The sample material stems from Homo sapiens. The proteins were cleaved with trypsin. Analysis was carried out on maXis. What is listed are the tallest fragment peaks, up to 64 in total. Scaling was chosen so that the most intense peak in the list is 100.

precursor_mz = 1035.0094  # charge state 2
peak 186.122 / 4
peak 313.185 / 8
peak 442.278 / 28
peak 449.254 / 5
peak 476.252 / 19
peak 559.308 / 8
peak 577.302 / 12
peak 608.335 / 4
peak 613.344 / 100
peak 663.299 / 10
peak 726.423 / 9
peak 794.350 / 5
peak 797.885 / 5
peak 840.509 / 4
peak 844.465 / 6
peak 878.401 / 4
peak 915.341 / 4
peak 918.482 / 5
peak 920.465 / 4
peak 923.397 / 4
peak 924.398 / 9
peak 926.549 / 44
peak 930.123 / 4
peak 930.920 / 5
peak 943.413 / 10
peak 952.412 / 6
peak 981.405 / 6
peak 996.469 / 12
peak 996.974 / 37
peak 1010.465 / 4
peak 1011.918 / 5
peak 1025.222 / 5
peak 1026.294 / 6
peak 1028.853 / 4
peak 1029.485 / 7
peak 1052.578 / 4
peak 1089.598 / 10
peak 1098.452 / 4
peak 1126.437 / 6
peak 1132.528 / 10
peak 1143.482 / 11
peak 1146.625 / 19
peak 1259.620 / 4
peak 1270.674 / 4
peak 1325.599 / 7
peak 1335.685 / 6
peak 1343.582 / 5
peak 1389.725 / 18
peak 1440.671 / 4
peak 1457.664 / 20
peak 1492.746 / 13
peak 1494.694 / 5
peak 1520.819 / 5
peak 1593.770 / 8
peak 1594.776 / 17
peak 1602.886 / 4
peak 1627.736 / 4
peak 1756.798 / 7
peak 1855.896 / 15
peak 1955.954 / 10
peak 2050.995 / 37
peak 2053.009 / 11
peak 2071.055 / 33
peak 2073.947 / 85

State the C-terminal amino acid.
Arginine (R).

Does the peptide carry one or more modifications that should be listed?
No reportable modification.

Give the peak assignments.
186.122 a2; 313.185 b3; 442.278 y4; 476.252 b4; 577.302 b5; 613.344 y6; 726.423 y7; 794.350 b7; 923.397 b8; 926.549 y9; 1089.598 y10; 1126.437 b10-NH3; 1143.482 b10; 1146.625 y11; 1325.599 b12-H2O; 1343.582 b12; 1389.725 y13; 1492.746 y14; 1593.770 y15; 1627.736 b15; 1756.798 y16; 1855.896 y17

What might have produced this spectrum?
NVVYTCNEGYSLIGNPVAR, 99%

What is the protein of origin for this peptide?
Complement component C7 (C7, P10643), residues 594 to 612.